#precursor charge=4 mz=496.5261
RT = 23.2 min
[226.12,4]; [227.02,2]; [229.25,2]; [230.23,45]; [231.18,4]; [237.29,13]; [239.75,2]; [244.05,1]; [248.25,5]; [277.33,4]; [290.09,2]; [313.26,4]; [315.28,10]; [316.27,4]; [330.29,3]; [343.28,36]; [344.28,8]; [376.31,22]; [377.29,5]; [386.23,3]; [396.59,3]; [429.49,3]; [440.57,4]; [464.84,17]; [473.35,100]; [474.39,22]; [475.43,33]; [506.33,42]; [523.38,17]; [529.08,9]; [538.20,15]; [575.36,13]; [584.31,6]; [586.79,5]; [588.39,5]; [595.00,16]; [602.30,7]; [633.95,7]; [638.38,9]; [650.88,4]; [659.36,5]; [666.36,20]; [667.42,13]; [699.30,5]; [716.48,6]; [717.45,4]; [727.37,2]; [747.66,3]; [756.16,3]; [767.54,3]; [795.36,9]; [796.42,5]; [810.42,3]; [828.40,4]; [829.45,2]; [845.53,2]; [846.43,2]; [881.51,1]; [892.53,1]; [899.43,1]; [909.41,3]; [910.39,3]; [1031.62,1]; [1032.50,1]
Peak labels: {"376.31": "y1 +K(tmt)", "473.35": "y2 +P", "237.29": "y2++", "588.39": "y3 +D", "538.20": "y5++ +EK(tmt)", "595.00": "y6++ +N", "659.36": "y7++ +E", "343.28": "b1 +(tmt)-L", "506.33": "b2 +Y", "666.36": "b3 +C(cam)", "795.36": "b4 +E", "909.41": "b5 +N", "529.08": "y5-H2O++", "315.28": "a1", "638.38": "a3", "377.29": "y1 isotope", "474.39": "y2 isotope", "796.42": "b4 isotope"}
Peptide candidates:
* (tmt)-LYC(cam)ENEK(tmt)DPK(tmt) (98%)
Chemical formula: C79[13C]12H146N17[15N]3O26S
Precursor mass error: +0.1 ppm
From protein: Isoleucine--tRNA ligase, mitochondrial (Iars2, Q8BIJ6)
Protein positions: 806-815
Residues whose order the peaks leave open: E6-K7

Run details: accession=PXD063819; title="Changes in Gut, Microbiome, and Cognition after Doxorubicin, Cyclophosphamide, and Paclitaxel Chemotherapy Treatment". The sample material stems from Mus musculus. The peptides come from proteins digested with trypsin. MS/MS acquired on Orbitrap Eclipse. Fragment masses are of low resolution, good to about 0.5 m/z.